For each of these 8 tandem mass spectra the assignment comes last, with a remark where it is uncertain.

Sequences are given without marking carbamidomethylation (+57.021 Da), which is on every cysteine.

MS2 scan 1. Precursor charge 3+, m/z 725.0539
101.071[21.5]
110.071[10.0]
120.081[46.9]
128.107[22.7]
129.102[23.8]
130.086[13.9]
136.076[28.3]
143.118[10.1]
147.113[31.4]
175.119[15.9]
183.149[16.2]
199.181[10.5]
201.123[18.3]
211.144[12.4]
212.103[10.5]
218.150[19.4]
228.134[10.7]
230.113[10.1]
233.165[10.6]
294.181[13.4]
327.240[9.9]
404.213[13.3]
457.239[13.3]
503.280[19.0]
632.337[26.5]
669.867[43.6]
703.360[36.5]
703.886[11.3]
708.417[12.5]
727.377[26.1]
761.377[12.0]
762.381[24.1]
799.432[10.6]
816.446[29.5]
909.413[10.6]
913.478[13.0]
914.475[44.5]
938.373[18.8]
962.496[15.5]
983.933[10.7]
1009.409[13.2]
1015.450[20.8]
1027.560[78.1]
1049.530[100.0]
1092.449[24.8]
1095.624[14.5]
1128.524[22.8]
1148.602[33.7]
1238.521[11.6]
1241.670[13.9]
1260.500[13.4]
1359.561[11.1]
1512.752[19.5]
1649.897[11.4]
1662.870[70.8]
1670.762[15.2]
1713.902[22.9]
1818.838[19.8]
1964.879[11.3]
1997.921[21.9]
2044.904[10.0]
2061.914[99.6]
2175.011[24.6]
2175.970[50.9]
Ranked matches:
- K(+14.02)AISEQQNLVSSLEQDLTR, probability 0.35
- something else, probability 0.65
Explained peaks: {"175.119": "y1", "632.337": "y5", "761.377": "y6", "327.240": "b3", "799.432": "b7", "913.478": "b8", "457.239": "b8(2+)", "101.071": "imm. Q"}

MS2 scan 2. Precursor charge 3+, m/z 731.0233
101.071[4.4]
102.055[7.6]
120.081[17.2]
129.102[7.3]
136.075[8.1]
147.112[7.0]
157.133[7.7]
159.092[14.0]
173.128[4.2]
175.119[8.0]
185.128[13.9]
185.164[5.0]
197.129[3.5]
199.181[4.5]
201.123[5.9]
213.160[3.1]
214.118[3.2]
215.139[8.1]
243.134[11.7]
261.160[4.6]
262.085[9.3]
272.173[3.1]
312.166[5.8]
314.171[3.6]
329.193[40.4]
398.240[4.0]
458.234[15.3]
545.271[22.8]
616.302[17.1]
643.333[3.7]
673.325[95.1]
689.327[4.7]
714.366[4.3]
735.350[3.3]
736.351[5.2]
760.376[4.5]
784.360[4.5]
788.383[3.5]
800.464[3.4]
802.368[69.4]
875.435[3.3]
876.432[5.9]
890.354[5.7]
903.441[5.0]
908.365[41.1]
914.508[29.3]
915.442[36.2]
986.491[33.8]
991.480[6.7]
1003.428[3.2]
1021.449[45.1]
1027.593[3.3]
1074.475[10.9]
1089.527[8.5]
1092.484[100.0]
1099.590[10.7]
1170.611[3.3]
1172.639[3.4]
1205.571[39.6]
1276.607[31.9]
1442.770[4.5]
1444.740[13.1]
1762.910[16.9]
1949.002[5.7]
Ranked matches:
- NMTSISE(+14.02)ELSVALEGASEPGR, probability 0.15
- NMTSISEE(+14.02)LSVALEGASEPGR, probability 0.15
- something else, probability 0.70
Too few site-determining ions to place the modification firmly.
Explained peaks (top candidate): {"175.119": "y1", "329.193": "y3", "458.234": "y4", "545.271": "y5", "616.302": "y6", "673.325": "y7", "802.368": "y8", "915.442": "y9", "986.491": "y10", "643.333": "y13(2+)", "1205.571": "b11", "1276.607": "b12", "312.166": "y3-NH3", "784.360": "y8-H2O", "157.133": "internal-AL-CO", "173.128": "internal-SI-CO", "185.128": "internal-AL", "201.123": "internal-SI", "215.139": "internal-EL-CO", "243.134": "internal-EL", "314.171": "internal-ALE", "102.055": "imm. E"}

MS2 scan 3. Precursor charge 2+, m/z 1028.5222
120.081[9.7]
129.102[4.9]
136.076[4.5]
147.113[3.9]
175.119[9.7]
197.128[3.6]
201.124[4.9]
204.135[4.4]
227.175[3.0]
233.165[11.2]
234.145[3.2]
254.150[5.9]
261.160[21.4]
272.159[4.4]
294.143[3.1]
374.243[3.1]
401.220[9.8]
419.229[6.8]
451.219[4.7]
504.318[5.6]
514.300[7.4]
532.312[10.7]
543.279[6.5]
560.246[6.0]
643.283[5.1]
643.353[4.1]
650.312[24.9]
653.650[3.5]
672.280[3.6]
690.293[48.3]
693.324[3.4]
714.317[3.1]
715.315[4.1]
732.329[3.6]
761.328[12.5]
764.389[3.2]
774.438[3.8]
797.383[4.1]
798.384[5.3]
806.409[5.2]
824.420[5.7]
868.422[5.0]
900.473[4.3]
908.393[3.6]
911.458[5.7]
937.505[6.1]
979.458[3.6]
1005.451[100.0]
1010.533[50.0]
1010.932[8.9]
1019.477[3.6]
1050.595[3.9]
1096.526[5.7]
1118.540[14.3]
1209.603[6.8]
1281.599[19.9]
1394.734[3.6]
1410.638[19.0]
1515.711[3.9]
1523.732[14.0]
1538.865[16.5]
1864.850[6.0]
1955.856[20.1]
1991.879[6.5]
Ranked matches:
- IFLSAIEYLPFAPEDDSK at M+1, probability 0.99
Modified residues: none | Calculated mass: 2054.0248 Da
Explained peaks: {"147.113": "y1", "234.145": "y2", "690.293": "y6", "761.328": "y7", "908.393": "y8", "1005.451": "y9", "1118.540": "y10", "1281.599": "y11", "1410.638": "y12", "1523.732": "y13", "261.160": "b2", "374.243": "b3", "532.312": "b5", "774.438": "b7", "937.505": "b8", "1050.595": "b9", "129.102": "y1-H2O", "672.280": "y6-H2O", "514.300": "b5-H2O", "233.165": "a2", "504.318": "a5", "201.124": "internal-LS", "254.150": "internal-LSA-H2O", "272.159": "internal-LSA", "419.229": "internal-FLSA", "120.081": "imm. F", "136.076": "imm. Y"}

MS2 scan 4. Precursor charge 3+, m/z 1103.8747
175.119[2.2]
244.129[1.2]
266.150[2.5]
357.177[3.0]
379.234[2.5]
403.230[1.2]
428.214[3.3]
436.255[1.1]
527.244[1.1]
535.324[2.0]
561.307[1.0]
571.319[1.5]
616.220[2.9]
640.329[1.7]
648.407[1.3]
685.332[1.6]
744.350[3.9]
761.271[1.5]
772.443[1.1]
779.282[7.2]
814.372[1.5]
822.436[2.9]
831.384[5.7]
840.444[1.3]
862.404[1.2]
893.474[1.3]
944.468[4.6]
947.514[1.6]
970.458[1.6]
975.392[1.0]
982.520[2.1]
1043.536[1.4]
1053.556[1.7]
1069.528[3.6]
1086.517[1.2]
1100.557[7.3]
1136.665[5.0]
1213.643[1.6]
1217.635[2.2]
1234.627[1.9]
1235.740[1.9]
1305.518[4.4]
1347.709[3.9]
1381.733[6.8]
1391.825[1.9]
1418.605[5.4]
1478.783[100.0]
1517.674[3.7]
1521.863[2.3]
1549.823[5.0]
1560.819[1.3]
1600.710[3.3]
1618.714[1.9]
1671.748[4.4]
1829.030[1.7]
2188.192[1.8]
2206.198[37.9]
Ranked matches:
- ADEN(+0.98)GGAYPVSNELVTAAAPPALGVLSPEDIDR, probability 0.85
- something else, probability 0.15
Modified residues: deamidation on N4 | Calculated mass: 3308.6048 Da | Mass error: -0.8 ppm
Explained peaks: {"175.119": "y1", "403.230": "y3", "744.350": "y6", "831.384": "y7", "944.468": "y8", "1043.536": "y9", "1100.557": "y10", "1213.643": "y11", "1381.733": "y13", "1478.783": "y14", "1549.823": "y15", "1217.635": "y24(2+)", "1347.709": "y26(2+)", "616.220": "b7", "779.282": "b8", "1305.518": "b13", "1418.605": "b14", "1517.674": "b15", "1618.714": "b16", "761.271": "b8-H2O", "1600.710": "b16-H2O", "1671.748": "b17-H2O", "244.129": "internal-TAA", "266.150": "internal-APP", "357.177": "internal-NEL", "379.234": "internal-PPAL", "436.255": "internal-PPALG", "527.244": "internal-PVSNE", "535.324": "internal-PPALGV", "640.329": "internal-PVSNEL"}

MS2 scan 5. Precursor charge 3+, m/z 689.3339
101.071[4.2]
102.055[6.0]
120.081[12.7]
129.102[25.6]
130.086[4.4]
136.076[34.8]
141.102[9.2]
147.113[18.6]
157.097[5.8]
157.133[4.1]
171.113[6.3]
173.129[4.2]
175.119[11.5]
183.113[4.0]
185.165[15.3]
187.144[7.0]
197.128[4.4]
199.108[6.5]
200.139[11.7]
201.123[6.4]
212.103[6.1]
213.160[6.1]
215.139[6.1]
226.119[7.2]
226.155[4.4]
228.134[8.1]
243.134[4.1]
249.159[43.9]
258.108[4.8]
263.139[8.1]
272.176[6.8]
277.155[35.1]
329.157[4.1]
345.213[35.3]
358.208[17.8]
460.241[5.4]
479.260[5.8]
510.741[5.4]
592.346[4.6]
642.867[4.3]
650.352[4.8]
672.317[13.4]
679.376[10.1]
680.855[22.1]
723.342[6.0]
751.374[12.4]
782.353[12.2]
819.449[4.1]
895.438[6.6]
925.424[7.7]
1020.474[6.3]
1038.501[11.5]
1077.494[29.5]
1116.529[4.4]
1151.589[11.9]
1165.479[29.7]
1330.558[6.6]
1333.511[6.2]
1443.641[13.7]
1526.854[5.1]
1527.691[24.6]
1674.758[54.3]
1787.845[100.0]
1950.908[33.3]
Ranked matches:
- IYLFSQREPEEPDDPTK at M+2, probability 0.90
Modified residues: none | Calculated mass: 2062.9848 Da
Explained peaks: {"147.113": "y1", "345.213": "y3", "460.241": "y4", "672.317": "y6", "1527.691": "y13", "1674.758": "y14", "1787.845": "y15", "1950.908": "y16", "277.155": "b2", "129.102": "y1-H2O", "130.086": "y1-NH3", "249.159": "a2", "171.113": "internal-PT-CO", "199.108": "internal-PT", "101.071": "imm. Q", "102.055": "imm. E", "120.081": "imm. F", "136.076": "imm. Y"}

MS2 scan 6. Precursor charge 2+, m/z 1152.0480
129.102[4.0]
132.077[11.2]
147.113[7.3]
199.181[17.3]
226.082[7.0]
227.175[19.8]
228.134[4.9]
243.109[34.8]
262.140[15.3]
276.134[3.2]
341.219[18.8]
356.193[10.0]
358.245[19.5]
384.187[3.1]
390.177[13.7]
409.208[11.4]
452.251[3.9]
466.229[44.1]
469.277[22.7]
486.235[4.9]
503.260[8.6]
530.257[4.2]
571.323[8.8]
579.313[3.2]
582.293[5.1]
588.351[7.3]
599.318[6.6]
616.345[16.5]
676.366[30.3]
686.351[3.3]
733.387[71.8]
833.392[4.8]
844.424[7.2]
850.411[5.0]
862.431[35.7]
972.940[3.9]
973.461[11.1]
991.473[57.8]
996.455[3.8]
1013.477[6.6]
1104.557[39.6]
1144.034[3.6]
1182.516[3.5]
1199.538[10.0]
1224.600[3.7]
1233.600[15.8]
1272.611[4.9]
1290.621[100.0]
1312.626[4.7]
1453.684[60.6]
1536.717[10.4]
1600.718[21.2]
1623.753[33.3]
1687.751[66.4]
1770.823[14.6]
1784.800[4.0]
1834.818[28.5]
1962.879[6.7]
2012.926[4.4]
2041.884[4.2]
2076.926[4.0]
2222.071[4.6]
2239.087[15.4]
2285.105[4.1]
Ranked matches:
- LLNQFSM(+15.99)YGEIEEGPLGFDK, probability 0.75
- something else, probability 0.25
Explained peaks: {"147.113": "y1", "262.140": "y2", "409.208": "y3", "466.229": "y4", "579.313": "y5", "676.366": "y6", "733.387": "y7", "862.431": "y8", "991.473": "y9", "1104.557": "y10", "1233.600": "y11", "1290.621": "y12", "1453.684": "y13", "1600.718": "y14", "1687.751": "y15", "1834.818": "y16", "1962.879": "y17", "2076.926": "y18", "227.175": "b2", "341.219": "b3", "469.277": "b4", "616.345": "b5", "850.411": "b7", "1013.477": "b8", "1199.538": "b10", "1312.626": "b11", "129.102": "y1-H2O", "844.424": "y8-H2O", "973.461": "y9-H2O", "1272.611": "y12-H2O", "1536.717": "y14-CH4SO", "1623.753": "y15-CH4SO", "1770.823": "y16-CH4SO", "972.940": "y17-H2O(2+)", "2012.926": "y18-CH4SO", "452.251": "b4-NH3", "599.318": "b5-NH3", "686.351": "b6-NH3", "833.392": "b7-NH3", "996.455": "b8-NH3", "1182.516": "b10-NH3", "199.181": "a2", "588.351": "a5", "228.134": "internal-LN", "243.109": "internal-NQ", "276.134": "internal-QF", "356.193": "internal-LNQ", "390.177": "internal-NQF", "503.260": "internal-LNQF", "530.257": "internal-PLGFD"}

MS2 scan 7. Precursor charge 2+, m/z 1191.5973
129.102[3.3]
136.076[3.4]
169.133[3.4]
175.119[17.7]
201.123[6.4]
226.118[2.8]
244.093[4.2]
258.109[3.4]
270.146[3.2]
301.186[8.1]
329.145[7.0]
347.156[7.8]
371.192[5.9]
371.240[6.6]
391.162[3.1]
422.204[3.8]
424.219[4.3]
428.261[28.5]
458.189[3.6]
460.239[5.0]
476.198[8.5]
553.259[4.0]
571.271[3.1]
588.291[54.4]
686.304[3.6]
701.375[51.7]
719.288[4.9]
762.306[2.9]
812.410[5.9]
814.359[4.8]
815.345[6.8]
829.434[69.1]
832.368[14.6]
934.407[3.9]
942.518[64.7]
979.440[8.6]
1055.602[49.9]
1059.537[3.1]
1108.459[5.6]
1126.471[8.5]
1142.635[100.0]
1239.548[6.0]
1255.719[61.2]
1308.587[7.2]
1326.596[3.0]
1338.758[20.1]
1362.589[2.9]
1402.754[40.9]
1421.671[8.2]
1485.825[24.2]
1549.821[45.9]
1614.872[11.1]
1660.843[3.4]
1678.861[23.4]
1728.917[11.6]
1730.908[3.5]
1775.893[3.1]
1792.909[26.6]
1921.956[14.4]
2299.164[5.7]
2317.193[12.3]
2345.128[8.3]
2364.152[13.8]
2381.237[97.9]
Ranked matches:
- ISSTAENEFM(+15.99)LSLLQLCGPVR at M+1, probability 0.99
Modified residues: oxidation on M10 | Calculated mass: 2380.1767 Da
Explained peaks: {"175.119": "y1", "371.240": "y3", "428.261": "y4", "588.291": "y5", "701.375": "y6", "829.434": "y7", "942.518": "y8", "1055.602": "y9", "1142.635": "y10", "1255.719": "y11", "1402.754": "y12", "1549.821": "y13", "1678.861": "y14", "1792.909": "y15", "1921.956": "y16", "201.123": "b2", "460.239": "b5", "832.368": "b8", "979.440": "b9", "1126.471": "b10", "1239.548": "b11", "1326.596": "b12", "812.410": "y7-NH3", "1338.758": "y12-CH4SO", "1485.825": "y13-CH4SO", "1614.872": "y14-CH4SO", "1660.843": "y14-H2O", "1728.917": "y15-CH4SO", "270.146": "b3-H2O", "371.192": "b4-H2O", "571.271": "b6-H2O", "686.304": "b7-NH3", "814.359": "b8-H2O", "815.345": "b8-NH3", "1108.459": "b10-H2O", "1308.587": "b12-H2O", "1421.671": "b13-H2O", "1775.893": "b16-H2O", "244.093": "internal-EN", "347.156": "internal-SSTA", "391.162": "internal-NEF"}

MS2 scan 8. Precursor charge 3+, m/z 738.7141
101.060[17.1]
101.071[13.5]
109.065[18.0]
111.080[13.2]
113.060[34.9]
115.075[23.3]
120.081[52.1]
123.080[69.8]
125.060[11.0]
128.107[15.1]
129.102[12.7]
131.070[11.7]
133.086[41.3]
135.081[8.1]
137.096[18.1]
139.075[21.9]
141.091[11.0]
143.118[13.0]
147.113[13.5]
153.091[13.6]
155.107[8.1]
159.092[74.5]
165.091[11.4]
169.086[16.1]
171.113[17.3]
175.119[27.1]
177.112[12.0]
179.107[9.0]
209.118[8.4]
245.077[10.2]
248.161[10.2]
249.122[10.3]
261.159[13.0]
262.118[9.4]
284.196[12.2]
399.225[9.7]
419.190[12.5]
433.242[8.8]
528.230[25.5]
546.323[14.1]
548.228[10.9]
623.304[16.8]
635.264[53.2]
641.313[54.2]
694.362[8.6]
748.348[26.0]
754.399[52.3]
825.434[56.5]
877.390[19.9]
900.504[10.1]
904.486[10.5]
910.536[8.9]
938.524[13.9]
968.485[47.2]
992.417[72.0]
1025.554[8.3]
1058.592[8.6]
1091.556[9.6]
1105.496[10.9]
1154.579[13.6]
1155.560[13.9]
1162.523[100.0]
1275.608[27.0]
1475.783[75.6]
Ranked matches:
- LGVATEIFNLWFEM(+15.99)LGQTK at M+1, probability 0.55
- something else, probability 0.45
Explained peaks: {"147.113": "y1", "248.161": "y2", "433.242": "y4", "546.323": "y5", "1155.560": "y9", "171.113": "b2", "1058.592": "b10", "129.102": "y1-H2O", "1091.556": "y9-CH4SO", "143.118": "a2", "101.071": "imm. Q", "120.081": "imm. F", "159.092": "imm. W"}

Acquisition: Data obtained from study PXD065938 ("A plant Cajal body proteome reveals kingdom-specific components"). organism=Nicotiana benthamiana. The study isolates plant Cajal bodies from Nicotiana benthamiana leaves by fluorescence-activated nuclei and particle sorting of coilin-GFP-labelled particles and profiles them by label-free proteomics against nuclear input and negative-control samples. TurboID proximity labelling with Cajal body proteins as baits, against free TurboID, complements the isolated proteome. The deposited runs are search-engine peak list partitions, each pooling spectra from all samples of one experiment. Peptides were generated by digestion with trypsin. Where isotope peaks gave a fragment's charge, it was converted to its singly charged m/z.